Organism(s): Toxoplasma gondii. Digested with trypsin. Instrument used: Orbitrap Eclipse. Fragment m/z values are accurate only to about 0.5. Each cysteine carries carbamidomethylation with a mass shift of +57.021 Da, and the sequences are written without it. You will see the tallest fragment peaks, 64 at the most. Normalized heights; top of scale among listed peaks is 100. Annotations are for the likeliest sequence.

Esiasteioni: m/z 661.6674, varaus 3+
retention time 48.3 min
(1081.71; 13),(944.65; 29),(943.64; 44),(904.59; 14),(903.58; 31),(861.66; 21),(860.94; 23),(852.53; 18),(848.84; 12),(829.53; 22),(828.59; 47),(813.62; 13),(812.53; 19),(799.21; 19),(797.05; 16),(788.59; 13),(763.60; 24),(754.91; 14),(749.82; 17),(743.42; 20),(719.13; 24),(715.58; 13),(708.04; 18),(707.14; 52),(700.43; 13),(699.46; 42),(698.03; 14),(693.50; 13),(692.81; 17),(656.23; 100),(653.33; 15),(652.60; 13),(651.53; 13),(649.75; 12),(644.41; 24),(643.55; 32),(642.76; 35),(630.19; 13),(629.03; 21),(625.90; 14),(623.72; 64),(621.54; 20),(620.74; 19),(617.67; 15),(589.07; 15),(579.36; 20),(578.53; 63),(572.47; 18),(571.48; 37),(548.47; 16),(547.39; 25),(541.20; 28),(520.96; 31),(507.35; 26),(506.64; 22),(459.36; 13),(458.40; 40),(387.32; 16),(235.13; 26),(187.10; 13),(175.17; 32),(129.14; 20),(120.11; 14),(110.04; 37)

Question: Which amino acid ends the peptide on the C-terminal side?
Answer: R, that is, arginine.

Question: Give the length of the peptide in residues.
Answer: Residue count: 16.

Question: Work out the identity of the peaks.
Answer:
  623.72 y15+++
  578.53 b9++
  707.14 b11++
  828.59 y7
  943.64 y8
  699.46 y6
  458.40 y4
  571.48 y5
  110.04 H immonium
  642.76 b10++
  175.17 y1
  520.96 b8++
  903.58 b7
  944.65 y8 M+1
  541.20 y9++
  235.13 a2
  547.39 b4
  719.13 y12++
  763.60 b12++
  860.94 y14++
  829.53 y7 M+1
  743.42 b6
  799.21 b13++
  572.47 y5 M+1
  797.05 y13++
  387.32 y3
  120.11 F immonium
  904.59 b7 M+1
  698.03 b11-H2O++
  700.43 y6 M+1
  459.36 y4 M+1
  848.84 b14++

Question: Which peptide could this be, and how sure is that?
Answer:
1) DFQRPVCHDEQLAVLR (firm, 99%)

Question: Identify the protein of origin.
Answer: Uncharacterized protein (TGME49_319510, A0A125YM63), residues 224 to 239.

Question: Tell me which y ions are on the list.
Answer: y1, y3, y4, y5, y6, y7, y8, y9, y12, y13, y14 and y15.